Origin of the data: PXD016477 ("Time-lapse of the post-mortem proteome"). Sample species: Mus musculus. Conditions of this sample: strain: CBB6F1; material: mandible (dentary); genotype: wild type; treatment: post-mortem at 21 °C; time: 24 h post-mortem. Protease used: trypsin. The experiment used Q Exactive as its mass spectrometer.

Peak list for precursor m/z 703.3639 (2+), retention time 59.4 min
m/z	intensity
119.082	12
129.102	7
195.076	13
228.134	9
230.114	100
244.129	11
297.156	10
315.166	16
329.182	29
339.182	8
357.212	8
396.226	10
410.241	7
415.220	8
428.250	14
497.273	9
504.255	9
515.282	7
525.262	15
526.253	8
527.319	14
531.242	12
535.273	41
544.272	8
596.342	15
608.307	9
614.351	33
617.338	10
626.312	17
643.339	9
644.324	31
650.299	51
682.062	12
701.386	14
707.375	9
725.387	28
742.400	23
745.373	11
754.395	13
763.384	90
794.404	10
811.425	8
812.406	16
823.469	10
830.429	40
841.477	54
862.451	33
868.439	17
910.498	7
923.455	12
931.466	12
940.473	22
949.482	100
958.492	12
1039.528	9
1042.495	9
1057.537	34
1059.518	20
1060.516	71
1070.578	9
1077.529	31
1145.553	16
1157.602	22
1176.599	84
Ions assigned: 949.482 is y9, 230.114 is b2, 763.384 is y7, 1176.599 is y11, 1060.516 is y10-NH3, 650.299 is y6, 535.273 is y5, 862.451 is y8, 1077.529 is y10, 644.324 is y12-NH3²⁺, 329.182 is b3, 1157.602 is b11, 626.312 is b6-NH3, 315.166 is int. VQS, 428.250 is int. QSVI, 931.466 is y9-H2O, 745.373 is y7-H2O, 244.129 is int. DK, 297.156 is int. VQS-H2O, 1070.578 is b10, 228.134 is int. QV, 643.339 is b6, 544.272 is b5, 357.212 is int. IDK, 415.220 is int. SVID
First choice: TQVQSVIDKASET
Confidence: 99%
Modified residues: none; Theoretical neutral mass: 1404.7096 Da; Observed mass: 1404.713 Da; Termini: one end was not made by the enzyme; Stretches of unproven order: T1-Q2, K9-A10, E12-T13